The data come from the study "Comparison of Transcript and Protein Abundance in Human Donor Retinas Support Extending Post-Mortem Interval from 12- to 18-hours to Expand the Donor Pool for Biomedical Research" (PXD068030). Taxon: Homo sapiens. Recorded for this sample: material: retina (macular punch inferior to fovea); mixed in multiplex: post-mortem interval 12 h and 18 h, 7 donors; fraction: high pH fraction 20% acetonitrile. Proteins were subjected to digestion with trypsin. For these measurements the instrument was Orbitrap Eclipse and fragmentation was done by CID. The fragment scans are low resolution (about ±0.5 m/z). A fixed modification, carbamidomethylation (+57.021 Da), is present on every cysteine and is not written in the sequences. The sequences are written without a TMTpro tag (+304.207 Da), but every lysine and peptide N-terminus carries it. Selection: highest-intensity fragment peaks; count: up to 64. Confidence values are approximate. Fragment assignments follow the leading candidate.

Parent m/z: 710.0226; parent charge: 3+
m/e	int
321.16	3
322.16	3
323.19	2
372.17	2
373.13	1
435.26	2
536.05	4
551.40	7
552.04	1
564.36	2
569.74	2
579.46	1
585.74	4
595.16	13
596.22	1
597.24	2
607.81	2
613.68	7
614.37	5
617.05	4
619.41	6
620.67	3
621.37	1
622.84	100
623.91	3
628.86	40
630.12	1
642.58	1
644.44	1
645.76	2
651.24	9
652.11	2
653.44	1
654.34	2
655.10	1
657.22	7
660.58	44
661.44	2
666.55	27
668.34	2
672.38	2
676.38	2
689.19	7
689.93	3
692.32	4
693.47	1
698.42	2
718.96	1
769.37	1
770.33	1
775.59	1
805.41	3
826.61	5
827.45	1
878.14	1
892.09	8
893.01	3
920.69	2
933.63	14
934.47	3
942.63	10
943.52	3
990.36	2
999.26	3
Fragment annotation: 595.16 b12^3+ | 622.84 b13-18^3+ | 628.86 b13^3+ | 660.58 b14-18^3+ | 666.55 b14^3+ | 805.41 b4 | 826.61 b11^2+ | 892.09 b12^2+ | 933.63 b5 or b13-18^2+ | 942.63 b13^2+ | 999.26 b14^2+
Candidate: ELEEQHGIHCNMTLL [highly likely, 90%]
PTMs: only the fixed ones; Molecular formula: C84[13C]7H147N23[15N]2O29S2; Precursor mass error: +2.2 ppm; Share of listed intensity explained: 66%; Bonds covered: 5 of 14; Protein: Transaldolase (TALDO1, P37837); Position in protein: 155-169; Precursor neutral mass: 2127.046 Da